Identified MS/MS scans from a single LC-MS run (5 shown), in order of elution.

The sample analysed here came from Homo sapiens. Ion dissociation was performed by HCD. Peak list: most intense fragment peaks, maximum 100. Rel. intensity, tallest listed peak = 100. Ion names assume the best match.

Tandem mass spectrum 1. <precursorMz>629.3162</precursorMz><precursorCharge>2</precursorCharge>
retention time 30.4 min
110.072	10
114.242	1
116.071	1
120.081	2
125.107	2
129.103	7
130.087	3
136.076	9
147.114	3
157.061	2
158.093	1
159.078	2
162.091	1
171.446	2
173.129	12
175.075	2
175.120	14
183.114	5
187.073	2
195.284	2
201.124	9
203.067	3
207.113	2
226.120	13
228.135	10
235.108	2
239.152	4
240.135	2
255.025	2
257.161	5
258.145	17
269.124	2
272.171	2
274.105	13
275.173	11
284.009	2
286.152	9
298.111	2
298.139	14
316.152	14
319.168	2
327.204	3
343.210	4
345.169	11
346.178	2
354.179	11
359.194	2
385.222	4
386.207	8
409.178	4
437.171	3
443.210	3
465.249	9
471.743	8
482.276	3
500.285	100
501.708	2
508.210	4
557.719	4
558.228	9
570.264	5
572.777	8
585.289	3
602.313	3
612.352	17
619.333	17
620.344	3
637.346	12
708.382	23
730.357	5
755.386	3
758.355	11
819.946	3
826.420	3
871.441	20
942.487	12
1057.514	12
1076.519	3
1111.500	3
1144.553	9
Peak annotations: 147.114 y1 +K; 275.173 y2 +Q; 500.285 y4 +PQ; 637.346 y5 +H; 708.382 y6 +A; 871.441 y7 +Y; 942.487 y8 +A; 471.743 y8(2+); 1057.514 y9 +D; 1144.553 y10 +S; 572.777 y10(2+); 201.124 b2 +LS; 316.152 b3 +D; 758.355 b7; 129.103 y1-H2O; 130.087 y1-NH3; 257.161 y2-H2O; 258.145 y2-NH3; 385.222 y3-H2O; 386.207 y3-NH3; 482.276 y4-H2O; 346.178 y6-NH3(2+); 183.114 b2-H2O; 298.139 b3-H2O; 173.129 a2; 730.357 a7; 159.078 DA-CO internal; 187.073 DA internal; 203.067 SD internal; 207.113 AY-CO internal; 226.120 PQ internal; 235.108 AY internal; 274.105 SDA internal; 354.179 PQQ internal; 437.171 SDAY internal; 110.072 immonium H; 136.076 immonium Y
Top candidate: LSDAYAHPQQK
Match probability: 0.99

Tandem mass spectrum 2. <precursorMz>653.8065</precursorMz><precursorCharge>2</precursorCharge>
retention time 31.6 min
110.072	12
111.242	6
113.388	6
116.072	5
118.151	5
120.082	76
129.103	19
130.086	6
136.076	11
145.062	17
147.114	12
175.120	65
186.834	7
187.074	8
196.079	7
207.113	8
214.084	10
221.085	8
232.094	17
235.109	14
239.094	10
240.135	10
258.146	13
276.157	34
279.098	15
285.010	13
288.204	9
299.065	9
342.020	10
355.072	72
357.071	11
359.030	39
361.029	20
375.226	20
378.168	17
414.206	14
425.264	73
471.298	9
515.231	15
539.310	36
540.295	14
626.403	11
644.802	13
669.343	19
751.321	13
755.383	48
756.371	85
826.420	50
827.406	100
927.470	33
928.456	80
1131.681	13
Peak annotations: 175.120 y1 +R; 288.204 y2 +L; 425.264 y3 +H; 540.295 y4 +N(deam); 756.371 y6 +SE; 827.406 y7 +A; 414.206 y7(2+); 928.456 y8 +T; 145.062 b2 +SG; 232.094 b3 +S; 214.084 b3-H2O; 644.802 parent-H2O(2+); 207.113 SF-CO internal; 235.109 SF internal; 110.072 immonium H; 120.082 immonium F
Top candidate: SGSFTASEN(deam)HLR
Match probability: 0.99

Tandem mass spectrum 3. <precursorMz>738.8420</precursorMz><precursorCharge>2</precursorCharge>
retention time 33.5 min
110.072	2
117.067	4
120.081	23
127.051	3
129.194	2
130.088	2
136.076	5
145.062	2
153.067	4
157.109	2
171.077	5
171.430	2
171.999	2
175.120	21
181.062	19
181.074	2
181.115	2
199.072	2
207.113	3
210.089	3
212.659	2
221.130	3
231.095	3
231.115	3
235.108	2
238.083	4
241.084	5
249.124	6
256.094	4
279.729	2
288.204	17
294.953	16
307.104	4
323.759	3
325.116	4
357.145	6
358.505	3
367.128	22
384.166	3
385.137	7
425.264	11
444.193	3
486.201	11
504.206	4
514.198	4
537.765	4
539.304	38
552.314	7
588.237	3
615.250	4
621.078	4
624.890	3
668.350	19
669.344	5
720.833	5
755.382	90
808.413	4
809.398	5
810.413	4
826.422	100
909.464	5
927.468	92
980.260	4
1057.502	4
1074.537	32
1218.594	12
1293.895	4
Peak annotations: 175.120 y1 +R; 288.204 y2 +L; 425.264 y3 +H; 539.304 y4 +N; 668.350 y5 +E; 755.382 y6 +S; 826.422 y7 +A; 927.468 y8 +T; 1074.537 y9 +F; 1218.594 y11 +GS; 157.109 y1-H2O; 808.413 y7-H2O; 809.398 y7-NH3; 909.464 y8-H2O; 1057.502 y9-NH3; 241.084 b2-H2O; 385.137 b4-H2O; 231.095 a2; 117.067 SG-CO internal; 127.051 SG-H2O internal; 145.062 SG internal; 207.113 SF-CO internal; 221.130 FT-CO internal; 231.115 FT-H2O internal; 235.108 SF internal; 249.124 FT internal; 110.072 immonium H; 120.081 immonium F
Top candidate: (ac)-ESGSFTASENHLR
Match probability: 0.99

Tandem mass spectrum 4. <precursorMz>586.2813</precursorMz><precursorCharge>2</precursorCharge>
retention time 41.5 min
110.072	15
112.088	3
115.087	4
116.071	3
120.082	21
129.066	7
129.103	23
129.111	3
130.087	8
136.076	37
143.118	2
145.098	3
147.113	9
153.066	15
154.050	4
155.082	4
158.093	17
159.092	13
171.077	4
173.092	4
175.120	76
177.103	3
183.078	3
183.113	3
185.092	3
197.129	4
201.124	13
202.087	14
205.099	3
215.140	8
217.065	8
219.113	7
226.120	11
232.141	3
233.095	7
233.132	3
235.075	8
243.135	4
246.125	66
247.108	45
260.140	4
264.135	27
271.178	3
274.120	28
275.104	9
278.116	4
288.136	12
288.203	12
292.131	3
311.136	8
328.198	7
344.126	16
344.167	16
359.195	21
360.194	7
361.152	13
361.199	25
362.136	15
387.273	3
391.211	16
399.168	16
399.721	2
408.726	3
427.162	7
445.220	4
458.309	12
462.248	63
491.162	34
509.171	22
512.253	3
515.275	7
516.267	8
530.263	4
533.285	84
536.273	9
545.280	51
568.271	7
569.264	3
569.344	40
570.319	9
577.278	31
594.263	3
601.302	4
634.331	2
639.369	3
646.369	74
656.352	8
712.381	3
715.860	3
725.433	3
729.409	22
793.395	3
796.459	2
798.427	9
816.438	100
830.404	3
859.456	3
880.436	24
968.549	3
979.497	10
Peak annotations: 175.120 y1 +R; 361.199 y2 +W; 462.248 y3 +T; 533.285 y4 +A; 646.369 y5 +L; 880.436 y7 +SM(ox); 292.131 b2 +QY; 158.093 y1-NH3; 445.220 y3-NH3; 515.275 y4-H2O; 729.409 y6-CH4SO; 816.438 y7-CH4SO; 979.497 y8-CH4SO; 274.120 b2-H2O; 275.104 b2-NH3; 361.152 b3-H2O; 362.136 b3-NH3; 509.171 b4-NH3; 264.135 a2; 577.278 parent-H2O(2+); 145.098 AT-CO internal; 155.082 AT-H2O internal; 173.092 AT internal; 217.065 SM(ox)-H2O internal; 235.075 SM(ox) internal; 260.140 TW-CO internal; 288.136 TW internal; 112.088 immonium R-NH3; 136.076 immonium Y; 159.092 immonium W
Top candidate: QYSM(ox)LATWR
Match probability: 0.99

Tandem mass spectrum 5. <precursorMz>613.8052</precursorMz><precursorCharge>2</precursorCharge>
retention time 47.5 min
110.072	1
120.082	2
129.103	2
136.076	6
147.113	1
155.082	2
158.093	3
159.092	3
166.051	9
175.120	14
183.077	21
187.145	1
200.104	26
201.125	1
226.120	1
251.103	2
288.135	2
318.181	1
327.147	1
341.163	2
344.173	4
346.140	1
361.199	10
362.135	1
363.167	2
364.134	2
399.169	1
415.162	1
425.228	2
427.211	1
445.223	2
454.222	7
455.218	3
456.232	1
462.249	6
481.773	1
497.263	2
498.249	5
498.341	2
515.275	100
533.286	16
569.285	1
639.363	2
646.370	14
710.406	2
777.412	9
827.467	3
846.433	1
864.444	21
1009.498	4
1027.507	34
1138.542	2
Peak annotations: 175.120 y1 +R; 361.199 y2 +W; 462.249 y3 +T; 533.286 y4 +A; 646.370 y5 +L; 777.412 y6 +M; 864.444 y7 +S; 1027.507 y8 +Y; 200.104 b2 +AQ; 363.167 b3 +Y; 158.093 y1-NH3; 344.173 y2-NH3; 445.223 y3-NH3; 515.275 y4-H2O; 846.433 y7-H2O; 1009.498 y8-H2O; 1138.542 y9-NH3; 569.285 y9-H2O(2+); 183.077 b2-NH3; 346.140 b3-NH3; 251.103 YS internal; 288.135 TW internal; 136.076 immonium Y; 159.092 immonium W
Top candidate: AQYSMLATWR
Match probability: 0.99